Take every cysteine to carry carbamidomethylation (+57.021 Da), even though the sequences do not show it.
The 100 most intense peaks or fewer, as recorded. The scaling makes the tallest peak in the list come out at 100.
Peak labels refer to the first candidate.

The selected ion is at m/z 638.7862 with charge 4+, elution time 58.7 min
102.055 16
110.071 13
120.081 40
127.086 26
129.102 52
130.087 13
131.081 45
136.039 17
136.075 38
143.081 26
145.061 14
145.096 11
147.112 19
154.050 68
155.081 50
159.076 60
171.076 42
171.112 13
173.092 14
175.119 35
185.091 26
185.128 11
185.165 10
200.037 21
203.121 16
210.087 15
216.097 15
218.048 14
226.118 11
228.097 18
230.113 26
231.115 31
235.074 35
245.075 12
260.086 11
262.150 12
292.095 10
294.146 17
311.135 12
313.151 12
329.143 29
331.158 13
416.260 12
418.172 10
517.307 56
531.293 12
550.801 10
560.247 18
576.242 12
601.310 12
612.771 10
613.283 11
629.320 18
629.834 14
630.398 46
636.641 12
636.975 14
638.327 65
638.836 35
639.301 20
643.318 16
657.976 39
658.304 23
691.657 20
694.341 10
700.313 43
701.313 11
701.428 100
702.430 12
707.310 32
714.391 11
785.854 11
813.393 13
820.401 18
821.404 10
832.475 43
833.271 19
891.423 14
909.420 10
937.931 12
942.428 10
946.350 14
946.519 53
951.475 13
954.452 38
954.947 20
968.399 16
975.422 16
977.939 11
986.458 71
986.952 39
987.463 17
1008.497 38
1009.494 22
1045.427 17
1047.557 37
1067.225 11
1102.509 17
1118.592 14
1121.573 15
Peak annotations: y1 +K = 147.112, y2 +M(ox) = 294.146, y4 +HE = 560.247, y5 +F = 707.310, y6 +L = 820.401, y15++ = 909.420, y16++ +G = 937.931, y17++ +P = 986.458, y17+++ = 657.976, y18+++ +T = 691.657, b2 +SM(ox) = 235.074, b3 +G = 292.095, y1-H2O = 129.102, y1-NH3 = 130.087, y5-CH4SO = 643.318, y17-CH4SO++ = 954.452, y17-NH3++ = 977.939, b2-CH4SO = 171.076, b3-CH4SO = 228.097, Imm-E = 102.055, Imm-H = 110.071, Imm-F = 120.081, y6 iso1 = 821.404, y17-CH4SO++ iso1 = 954.947, y17++ iso1 = 986.952
Possible identities: {"SM(ox)GSTTPGPDNKDEDLALFHEM(ox)K": "very strong"}
PTMs: oxidation on M2 and oxidation on M22 | Elemental formula: C106H166N28O41S2 | Theoretical neutral mass: 2551.1207 Da | Explained intensity: 27% | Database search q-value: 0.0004
Apparently also in the isolation window: SAATNMAITLQR/2 at m/z 638.84, with b2 = 159.076, y1 = 175.119, b3 = 230.113, b4 = 331.158, y3 = 416.260, y4 = 517.307, b6 = 576.242, y6 = 701.428, y9 = 1047.557, y10 = 1118.592

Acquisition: The origin of the sample is Marchantia polymorpha. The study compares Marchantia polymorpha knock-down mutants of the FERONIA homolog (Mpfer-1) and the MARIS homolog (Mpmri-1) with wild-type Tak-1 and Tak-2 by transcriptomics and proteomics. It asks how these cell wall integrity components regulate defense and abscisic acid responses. Sample details: run type: fraction series; material: thallus with rhizoids; pooled conditions: Tak-1, Tak-2, Mpfer-1, Mpmri-1; extract: strong cation exchange fractionation; fraction: SCX fraction 7. The digest was prepared with trypsin. Run on Q Exactive Plus, fragmented with HCD.